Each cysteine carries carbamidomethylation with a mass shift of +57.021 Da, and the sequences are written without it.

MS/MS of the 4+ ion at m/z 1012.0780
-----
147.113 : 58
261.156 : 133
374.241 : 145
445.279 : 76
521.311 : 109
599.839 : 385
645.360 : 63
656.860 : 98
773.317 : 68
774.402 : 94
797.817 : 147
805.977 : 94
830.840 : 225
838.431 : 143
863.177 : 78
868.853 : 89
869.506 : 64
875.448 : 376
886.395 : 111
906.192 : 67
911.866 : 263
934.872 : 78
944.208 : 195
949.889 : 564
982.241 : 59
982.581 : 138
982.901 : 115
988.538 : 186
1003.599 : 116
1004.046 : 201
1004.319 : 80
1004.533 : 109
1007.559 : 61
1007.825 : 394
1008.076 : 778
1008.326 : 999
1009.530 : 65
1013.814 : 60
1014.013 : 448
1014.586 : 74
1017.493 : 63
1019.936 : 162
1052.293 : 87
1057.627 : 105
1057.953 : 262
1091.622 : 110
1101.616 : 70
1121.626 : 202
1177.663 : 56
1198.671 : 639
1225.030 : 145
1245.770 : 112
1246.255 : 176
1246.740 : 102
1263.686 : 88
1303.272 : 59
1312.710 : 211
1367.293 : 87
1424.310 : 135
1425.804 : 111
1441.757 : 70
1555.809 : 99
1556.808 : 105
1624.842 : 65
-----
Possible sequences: {"LAGPLHKIITTTNLHPVKIVMLVNENPLLTEEAALNK": "probable"}
PTMs: none
Chemical formula: C183H310N48O52S
Calculated mass: 4044.2809 Da
Precursor mass error: +0.5 ppm
Bonds covered: 16 of 36
Precursor neutral mass: 4044.283 Da
Residues whose order the peaks leave open: L1-T12, N13-H15, P16-L22, E32-A33
Fragment assignments:
* 147.113 = y1
* 261.156 = y2
* 374.241 = y3
* 445.279 = y4
* 645.360 = y6
* 774.402 = y7
* 875.448 = y8
* 988.538 = y9
* 1101.616 = y10
* 1198.671 = y11
* 599.839 = y11++
* 1312.710 = y12
* 656.860 = y12++
* 1441.757 = y13
* 1555.809 = y14
* 1246.740 = b12
* 805.977 = b15++
* 797.817 = b22+++
* 1245.770 = b23++
* 830.840 = b23+++
* 868.853 = b24+++
* 1367.293 = b25++
* 911.866 = b25+++
* 1424.310 = b26++
* 949.889 = b26+++
* 982.241 = b27+++
* 1019.936 = b28+++
* 1057.627 = b29+++
* 1007.825 = prec-NH3++++
* 982.581 = b27+++ M+1
* 1008.076 = prec-NH3++++ M+1
* 1008.326 = prec-NH3++++ M+2
* 1057.953 = b29+++ M+1
* 1556.808 = y14 M+1

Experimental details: organism=Homo sapiens. Enzyme used for proteolysis: trypsin. Fragmentation type: HCD.